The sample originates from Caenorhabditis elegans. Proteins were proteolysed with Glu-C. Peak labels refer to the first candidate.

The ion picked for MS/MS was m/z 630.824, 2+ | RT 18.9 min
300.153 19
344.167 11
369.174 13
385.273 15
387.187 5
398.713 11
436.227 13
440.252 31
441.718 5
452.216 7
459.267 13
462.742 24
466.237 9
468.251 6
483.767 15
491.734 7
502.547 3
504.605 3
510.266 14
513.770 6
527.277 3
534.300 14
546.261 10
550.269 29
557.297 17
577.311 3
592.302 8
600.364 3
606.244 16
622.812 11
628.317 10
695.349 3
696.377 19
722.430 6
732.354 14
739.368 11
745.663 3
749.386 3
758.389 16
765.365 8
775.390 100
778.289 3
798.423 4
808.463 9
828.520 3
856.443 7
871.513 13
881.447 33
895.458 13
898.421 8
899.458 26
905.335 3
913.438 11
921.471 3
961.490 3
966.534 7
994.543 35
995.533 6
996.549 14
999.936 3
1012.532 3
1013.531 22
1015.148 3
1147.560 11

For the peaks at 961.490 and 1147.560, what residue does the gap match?
The gap amounts to 186.070; the matching residue is tryptophan (W) at residue mass 186.079.

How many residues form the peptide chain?
11 amino acid residues.

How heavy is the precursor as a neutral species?
Mass (neutral) 1259.633 Da, computed as (m/z − 1.00728) × 2.

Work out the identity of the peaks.
y7+ 775.39, b9-H2O+ 994.54, b8-H2O+ 881.45, y5+ 550.27, b8+ 899.46, y10+ 1147.56, y8-H2O+ 856.44, b9-NH3+ 995.53, b7+ 798.42, b9+ 1012.53, y9+ 961.49, internal PQSTI 527.28

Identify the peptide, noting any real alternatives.
IWSVPQSTITE
Certainty: high
Could also be: none

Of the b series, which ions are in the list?
b7, b8 and b9.

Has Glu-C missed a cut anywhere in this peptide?
No.